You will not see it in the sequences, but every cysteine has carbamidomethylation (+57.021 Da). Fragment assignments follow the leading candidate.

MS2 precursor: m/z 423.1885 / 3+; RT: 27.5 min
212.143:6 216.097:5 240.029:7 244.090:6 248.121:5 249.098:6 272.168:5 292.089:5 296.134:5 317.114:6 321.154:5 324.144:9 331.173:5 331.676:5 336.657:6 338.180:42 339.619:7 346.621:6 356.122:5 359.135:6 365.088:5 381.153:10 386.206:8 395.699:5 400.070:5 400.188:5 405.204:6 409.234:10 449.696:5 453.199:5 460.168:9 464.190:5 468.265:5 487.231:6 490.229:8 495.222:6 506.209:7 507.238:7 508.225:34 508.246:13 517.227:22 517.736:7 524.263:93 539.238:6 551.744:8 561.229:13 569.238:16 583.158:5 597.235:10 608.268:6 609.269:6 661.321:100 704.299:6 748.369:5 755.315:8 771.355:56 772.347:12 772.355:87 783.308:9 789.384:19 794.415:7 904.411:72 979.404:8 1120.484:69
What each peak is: 338.180 y2 +YR, 524.263 y3 +W, 661.321 y4 +H, 789.384 y5 +Q, 904.411 y6 +D, 517.227 y7++ +E, 1120.484 y8 +S, 321.154 y2-NH3, 507.238 y3-NH3, 772.355 y5-NH3, 508.225 y7-H2O++, 551.744 y8-H2O++, 324.144 internal HW, 381.153 internal DQH, 460.168 internal SEDQ
Best candidate: FSEDQHWYR (prob. 99%)
Molecular formula: C58H74N16O17 | Cleavages seen: 7 of 8 | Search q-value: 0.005 | Precursor neutral mass: 1266.544 Da | Order taken from the database: Y8-R9

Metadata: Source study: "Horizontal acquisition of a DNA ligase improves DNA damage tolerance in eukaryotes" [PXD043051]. Origin (species): Adineta vaga. Sample conditions: material: whole animal soluble protein extract. Protein digestion was performed with trypsin. For these measurements the instrument was timsTOF Pro.